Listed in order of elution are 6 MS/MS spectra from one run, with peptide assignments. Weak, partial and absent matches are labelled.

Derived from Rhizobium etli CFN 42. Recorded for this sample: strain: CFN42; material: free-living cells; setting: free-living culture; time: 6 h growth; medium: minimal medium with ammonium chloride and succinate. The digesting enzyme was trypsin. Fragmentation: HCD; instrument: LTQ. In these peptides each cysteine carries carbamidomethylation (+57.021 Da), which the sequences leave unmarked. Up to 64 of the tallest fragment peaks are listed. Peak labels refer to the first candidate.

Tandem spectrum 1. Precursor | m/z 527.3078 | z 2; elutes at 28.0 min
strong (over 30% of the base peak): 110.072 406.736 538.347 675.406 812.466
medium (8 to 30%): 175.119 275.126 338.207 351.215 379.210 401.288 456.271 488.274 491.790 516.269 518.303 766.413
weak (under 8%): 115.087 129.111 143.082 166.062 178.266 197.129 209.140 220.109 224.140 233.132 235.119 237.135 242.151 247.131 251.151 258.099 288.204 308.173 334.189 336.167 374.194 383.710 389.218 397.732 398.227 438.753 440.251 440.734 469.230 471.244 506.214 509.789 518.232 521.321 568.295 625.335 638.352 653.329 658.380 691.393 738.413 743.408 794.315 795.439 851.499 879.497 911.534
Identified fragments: 175.119: y1 +R; 288.204: y2 +I; 401.288: y3 +L; 538.347: y4 +H; 675.406: y5 +H; 338.207: y5++; 812.466: y6 +H; 406.736: y6++; 911.534: y7 +V; 456.271: y7++; 491.790: y8++ +A; 143.082: b2 +AA; 242.151: b3 +V; 379.210: b4 +H; 516.269: b5 +H; 653.329: b6 +H; 766.413: b7 +L; 383.710: b7++; 879.497: b8 +I; 440.251: b8++; 521.321: y4-NH3; 658.380: y5-NH3; 795.439: y6-NH3; 398.227: y6-NH3++; 224.140: b3-H2O; 115.087: a2; 351.215: a4; 488.274: a5; 625.335: a6; 738.413: a7; 851.499: a8; 518.303: p-H2O++; 209.140: internal-VH-CO; 237.135: internal-VH; 247.131: internal-HH-CO; 251.151: internal-HL; 275.126: internal-HH; 308.173: internal-AVH; 374.194: internal-VHH; 110.072: imm. H
Best match: AAVHHHLIR
Confidence in the match: almost certain
Precursor error: +1.8 ppm | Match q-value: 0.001

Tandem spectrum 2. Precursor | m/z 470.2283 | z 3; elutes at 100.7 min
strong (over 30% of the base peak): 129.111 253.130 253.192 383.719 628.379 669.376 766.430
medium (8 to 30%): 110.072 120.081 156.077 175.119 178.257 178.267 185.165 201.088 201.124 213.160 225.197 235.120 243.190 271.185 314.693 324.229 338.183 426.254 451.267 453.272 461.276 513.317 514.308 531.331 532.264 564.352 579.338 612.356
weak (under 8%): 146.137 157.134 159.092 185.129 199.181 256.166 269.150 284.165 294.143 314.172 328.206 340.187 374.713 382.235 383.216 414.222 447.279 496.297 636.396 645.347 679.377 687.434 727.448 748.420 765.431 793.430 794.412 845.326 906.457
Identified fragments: 175.119: y1 +R; 338.183: y2 +Y; 451.267: y3 +L; 564.352: y4 +L; 679.377: y5 +D; 794.412: y6 +N[+0.9840]; 845.326: b7; 110.072: imm. H; 120.081: imm. F
Best match: FGHCLN[+0.9840]DLLYR
Confidence in the match: highly likely
Precursor error: +1.8 ppm | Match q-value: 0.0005

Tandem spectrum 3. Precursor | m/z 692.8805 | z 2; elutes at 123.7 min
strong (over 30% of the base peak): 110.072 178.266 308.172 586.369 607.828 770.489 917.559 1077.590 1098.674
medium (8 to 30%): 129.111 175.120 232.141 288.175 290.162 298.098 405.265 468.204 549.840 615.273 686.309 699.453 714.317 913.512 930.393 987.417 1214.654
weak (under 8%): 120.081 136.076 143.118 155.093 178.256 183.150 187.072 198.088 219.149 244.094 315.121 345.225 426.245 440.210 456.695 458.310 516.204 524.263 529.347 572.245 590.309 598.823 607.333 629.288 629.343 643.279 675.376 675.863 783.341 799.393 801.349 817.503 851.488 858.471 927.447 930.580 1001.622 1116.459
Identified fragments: 175.120: y1 +R; 232.141: y2 +G; 345.225: y3 +L; 458.310: y4 +L; 529.347: y5 +A; 586.369: y6 +G; 699.453: y7 +I; 770.489: y8 +A; 917.559: y9 +F; 1077.590: y10 +C; 1214.654: y11 +H; 607.828: y11++; 308.172: b3 +AVH; 468.204: b4 +C; 615.273: b5 +F; 686.309: b6 +A; 799.393: b7 +I; 927.447: b9 +GA; 290.162: b3-H2O; 143.118: a2; 440.210: a4; 298.098: internal-HC; 516.204: internal-HCFA; 110.072: imm. H; 120.081: imm. F
Best match: AVHCFAIGALLGR
Confidence in the match: almost certain
Precursor error: +1.4 ppm | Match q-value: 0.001

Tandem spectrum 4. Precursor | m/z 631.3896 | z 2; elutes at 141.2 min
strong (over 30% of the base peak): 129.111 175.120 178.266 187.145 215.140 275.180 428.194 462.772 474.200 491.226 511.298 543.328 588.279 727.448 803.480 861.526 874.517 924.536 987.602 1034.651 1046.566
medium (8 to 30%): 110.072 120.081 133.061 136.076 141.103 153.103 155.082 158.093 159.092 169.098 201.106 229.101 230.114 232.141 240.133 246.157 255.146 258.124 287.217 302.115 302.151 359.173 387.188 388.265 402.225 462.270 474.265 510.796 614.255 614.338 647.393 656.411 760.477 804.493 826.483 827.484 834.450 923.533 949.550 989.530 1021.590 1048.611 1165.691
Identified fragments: 175.120: y1 +R; 232.141: y2 +G; 543.328: y5 +TPL; 656.411: y6 +L; 215.140: b2 +LT; 158.093: y1-NH3; 187.145: a2; 136.076: imm. Y
Best match: LTKVYLTPLGR at M+1
Confidence in the match: more likely than not

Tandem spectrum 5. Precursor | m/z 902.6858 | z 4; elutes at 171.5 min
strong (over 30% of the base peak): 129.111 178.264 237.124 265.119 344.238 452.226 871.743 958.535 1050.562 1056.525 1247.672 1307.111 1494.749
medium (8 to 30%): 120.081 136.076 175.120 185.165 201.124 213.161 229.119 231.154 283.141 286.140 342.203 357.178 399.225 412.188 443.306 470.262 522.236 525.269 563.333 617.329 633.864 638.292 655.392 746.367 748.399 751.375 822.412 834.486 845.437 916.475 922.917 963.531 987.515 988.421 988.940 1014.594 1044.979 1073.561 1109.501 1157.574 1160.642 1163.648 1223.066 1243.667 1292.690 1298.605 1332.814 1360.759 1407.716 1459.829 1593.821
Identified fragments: 175.120: y1 +R; 452.226: y4 +GYG; 638.292: y6 +AD; 751.375: y7 +I; 822.412: y8 +A; 1056.525: y10 +PH; 1157.574: y11 +T; 922.917: y16++; 1044.979: y18++ +LM; 1109.501: y19++ +E; 1223.066: y21++ +NL; 1307.111: y23++ +PA; 871.743: y23+++; 265.119: b2 +TY; 412.188: b3 +F; 1298.605: y23-NH3++; 522.236: b5-H2O; 1073.561: b10-H2O; 237.124: a2; 201.124: internal-ID-CO; 229.119: internal-ID; 283.141: internal-PAN; 286.140: internal-GID; 342.203: internal-IDL; 357.178: internal-NLE; 399.225: internal-GIDL; 470.262: internal-NLEL; 525.269: internal-PANLE; 120.081: imm. F; 136.076: imm. Y
Best match: TYFAGIDLIPANLELMEYEHETPHAIADGYGR at M+1
Confidence in the match: highly likely
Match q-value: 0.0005

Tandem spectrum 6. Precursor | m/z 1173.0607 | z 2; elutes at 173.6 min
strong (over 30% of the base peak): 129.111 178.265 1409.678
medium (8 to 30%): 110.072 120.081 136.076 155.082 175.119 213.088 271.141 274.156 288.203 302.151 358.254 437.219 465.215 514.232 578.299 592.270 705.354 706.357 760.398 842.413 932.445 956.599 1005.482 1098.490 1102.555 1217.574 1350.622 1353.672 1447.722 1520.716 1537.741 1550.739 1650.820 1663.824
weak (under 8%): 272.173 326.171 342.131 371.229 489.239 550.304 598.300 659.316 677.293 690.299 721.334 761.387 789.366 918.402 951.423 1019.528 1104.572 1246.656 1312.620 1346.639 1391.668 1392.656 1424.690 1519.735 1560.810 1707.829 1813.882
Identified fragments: 175.119: y1 +R; 721.334: y6; 951.423: y8 +TE; 1098.490: y9 +F; 1312.620: y11 +TL; 1409.678: y12 +P; 1537.741: y13 +Q; 1650.820: y14 +L; 1813.882: y15 +Y; 1391.668: y12-H2O; 1392.656: y12-NH3; 1519.735: y13-H2O; 1520.716: y13-NH3; 213.088: b2-H2O; 514.232: b5-H2O; 677.293: b6-H2O; 302.151: internal-PGF; 465.215: internal-PGFY; 578.299: internal-PGFYL; 706.357: internal-PGFYLQ; 120.081: imm. F; 136.076: imm. Y
Best match: ETPGFYLQPTLFTEATN[+0.9840]QMR
Confidence in the match: about even
Other possibilities: ETPGFYLQPTLFTEATNQ[+0.9840]MR, about even
The fragments leave the site open.